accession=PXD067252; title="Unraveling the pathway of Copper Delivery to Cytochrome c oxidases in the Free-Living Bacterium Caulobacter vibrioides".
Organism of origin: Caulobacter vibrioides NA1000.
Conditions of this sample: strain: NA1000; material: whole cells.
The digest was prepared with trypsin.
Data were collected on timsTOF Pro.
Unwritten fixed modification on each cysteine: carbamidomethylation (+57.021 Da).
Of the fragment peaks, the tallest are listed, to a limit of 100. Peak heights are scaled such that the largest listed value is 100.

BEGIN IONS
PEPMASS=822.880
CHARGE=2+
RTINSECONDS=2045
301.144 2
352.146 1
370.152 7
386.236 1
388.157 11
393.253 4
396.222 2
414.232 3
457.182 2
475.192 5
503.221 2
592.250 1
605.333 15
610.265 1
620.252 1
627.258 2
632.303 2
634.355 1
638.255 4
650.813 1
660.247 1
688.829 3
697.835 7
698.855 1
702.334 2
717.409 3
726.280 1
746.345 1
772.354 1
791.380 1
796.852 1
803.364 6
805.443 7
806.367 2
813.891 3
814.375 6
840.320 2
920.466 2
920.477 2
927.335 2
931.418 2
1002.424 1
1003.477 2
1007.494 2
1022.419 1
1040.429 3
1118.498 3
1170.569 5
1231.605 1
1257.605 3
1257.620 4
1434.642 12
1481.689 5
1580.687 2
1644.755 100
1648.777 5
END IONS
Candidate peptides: {"YSHSYSDSLPDFVK": "99%"}
Chemical formula: C75H105N17O25
Calculated monoisotopic mass: 1643.7468 Da
Matched intensity: 73%
Bond coverage: 10 of 13
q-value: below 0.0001
Source protein: Acetolactate synthase (CCNA_02185, A0A0H3CA17)
Location: 511-524
Neutral mass: 1643.745 Da
Ions assigned: b3-H2O (370.152), b3 (388.157), y3 (393.253), b4-H2O (457.182), b4 (475.192), y5 (605.333), a5 (610.265), b5-H2O (620.252), b5 (638.255), y12-H2O²⁺ (688.829), y12²⁺ (697.835), y7 (805.443), parent-H2O²⁺ (813.891), parent-NH3²⁺ (814.375), b7 (840.320), y8 (920.477), b8 (927.335), y9 (1007.494), b9-H2O (1022.419), b9 (1040.429), y10 (1170.569), y11 (1257.605), y13 (1481.689), parent (1644.755)
Another precursor seems to contribute: LSAAALDSIGNEAEQR (2+), giving b5 (414.232), y5 (632.303), y6 (746.345), y7 (803.364), y9 (1003.477)